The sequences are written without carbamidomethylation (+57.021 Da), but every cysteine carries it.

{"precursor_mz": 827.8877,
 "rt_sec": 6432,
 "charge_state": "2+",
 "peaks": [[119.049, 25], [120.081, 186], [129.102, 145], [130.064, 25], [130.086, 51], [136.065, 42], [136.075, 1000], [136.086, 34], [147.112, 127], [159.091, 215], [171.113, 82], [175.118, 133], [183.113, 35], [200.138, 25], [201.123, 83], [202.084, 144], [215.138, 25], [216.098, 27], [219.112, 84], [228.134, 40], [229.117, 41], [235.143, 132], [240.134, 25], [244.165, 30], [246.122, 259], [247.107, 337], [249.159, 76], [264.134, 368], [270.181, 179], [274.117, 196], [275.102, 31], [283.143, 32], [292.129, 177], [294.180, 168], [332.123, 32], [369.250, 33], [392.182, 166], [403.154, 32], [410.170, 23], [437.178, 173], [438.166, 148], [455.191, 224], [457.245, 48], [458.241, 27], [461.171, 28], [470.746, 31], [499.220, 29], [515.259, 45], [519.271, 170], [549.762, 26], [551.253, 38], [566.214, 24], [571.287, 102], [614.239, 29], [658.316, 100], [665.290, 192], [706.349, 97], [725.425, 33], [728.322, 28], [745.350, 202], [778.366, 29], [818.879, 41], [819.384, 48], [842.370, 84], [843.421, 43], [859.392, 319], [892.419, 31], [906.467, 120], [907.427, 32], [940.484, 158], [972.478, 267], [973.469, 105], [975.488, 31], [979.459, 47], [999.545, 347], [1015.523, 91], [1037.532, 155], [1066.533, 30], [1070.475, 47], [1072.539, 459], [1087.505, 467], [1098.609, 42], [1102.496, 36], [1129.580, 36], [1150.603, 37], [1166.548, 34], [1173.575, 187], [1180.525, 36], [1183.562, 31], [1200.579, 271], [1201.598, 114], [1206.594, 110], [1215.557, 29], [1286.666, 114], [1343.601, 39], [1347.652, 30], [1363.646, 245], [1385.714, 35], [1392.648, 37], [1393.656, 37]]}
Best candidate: QYYLDLNSSNYFK
Reliability: 0.99
Could also be: none in contention
Mods: none; Chemical formula: C77H107N17O24; Error: -4.0 ppm; Intensity explained: 55%; Backbone bonds with an ion: 11 of 12; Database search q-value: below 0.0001; Organism: Mytilus edulis; Residues whose order the peaks leave open: Q1-Y2
Ions assigned:
147.112	y1
294.180	y2
457.245	y3
571.287	y4
658.316	y5
745.350	y6
859.392	y7
972.478	y8
1087.505	y9
1200.579	y10
1363.646	y11
292.129	b2
455.191	b3
129.102	y1-H2O
130.086	y1-NH3
728.322	y6-NH3
842.370	y7-NH3
1070.475	y9-NH3
1183.562	y10-NH3
274.117	b2-H2O
275.102	b2-NH3
437.178	b3-H2O
438.166	b3-NH3
551.253	b4-NH3
665.290	b5-H2O
778.366	b6-H2O
892.419	b7-H2O
979.459	b8-H2O
1180.525	b10-H2O
1343.601	b11-H2O
264.134	a2
818.879	parent-H2O++
819.384	parent-NH3++
200.138	int LN-CO
201.123	int LD-CO
228.134	int LN
229.117	int LD
392.182	int YLD
403.154	int NSSN
120.081	immonium F
136.075	immonium Y

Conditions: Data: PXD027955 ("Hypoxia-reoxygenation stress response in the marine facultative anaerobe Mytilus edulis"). Source species: Mytilus edulis. Recorded for this sample: material: digestive gland mitochondria; extract: phosphoprotein enrichment; treatment: hypoxia-reoxygenation (10 min anoxia, 15 min reoxygenation). The proteins underwent trypsin digestion. The instrument was Q Exactive.